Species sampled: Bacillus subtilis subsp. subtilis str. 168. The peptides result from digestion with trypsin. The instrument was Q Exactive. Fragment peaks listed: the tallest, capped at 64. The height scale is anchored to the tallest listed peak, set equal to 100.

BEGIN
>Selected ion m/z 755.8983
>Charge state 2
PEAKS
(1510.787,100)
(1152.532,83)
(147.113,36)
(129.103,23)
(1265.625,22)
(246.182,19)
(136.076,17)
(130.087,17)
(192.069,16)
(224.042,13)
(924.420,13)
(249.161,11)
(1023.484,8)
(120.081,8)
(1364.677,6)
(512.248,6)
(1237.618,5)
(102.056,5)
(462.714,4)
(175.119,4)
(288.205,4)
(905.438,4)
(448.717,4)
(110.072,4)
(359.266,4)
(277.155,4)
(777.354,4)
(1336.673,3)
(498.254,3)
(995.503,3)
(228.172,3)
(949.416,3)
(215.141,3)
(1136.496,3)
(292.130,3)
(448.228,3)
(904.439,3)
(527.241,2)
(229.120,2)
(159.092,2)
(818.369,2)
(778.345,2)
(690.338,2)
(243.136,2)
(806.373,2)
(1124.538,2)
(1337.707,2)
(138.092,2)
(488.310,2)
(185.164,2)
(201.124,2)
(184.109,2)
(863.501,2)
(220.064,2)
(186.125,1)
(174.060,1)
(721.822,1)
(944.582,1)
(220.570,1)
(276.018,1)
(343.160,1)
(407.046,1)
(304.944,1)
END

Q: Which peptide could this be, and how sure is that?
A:
* YQRAEEFVEIVK 99%

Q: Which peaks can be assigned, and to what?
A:
- 147.113: y1
- 246.182: y2
- 359.266: y3
- 488.310: y4
- 863.501: y7
- 292.130: b2
- 448.228: b3
- 777.354: b6
- 924.420: b7
- 462.714: b7++
- 1023.484: b8
- 512.248: b8++
- 1152.532: b9
- 1265.625: b10
- 1364.677: b11
- 129.103: y1-H2O
- 130.087: y1-NH3
- 228.172: y2-H2O
- 1124.538: a9
- 1237.618: a10
- 1510.787: parent
- 201.124: internal-VE-CO
- 215.141: internal-EI-CO
- 229.120: internal-VE
- 243.136: internal-EI
- 102.056: immonium E
- 120.081: immonium F
- 136.076: immonium Y

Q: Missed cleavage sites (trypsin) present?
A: The count is 1, after R3.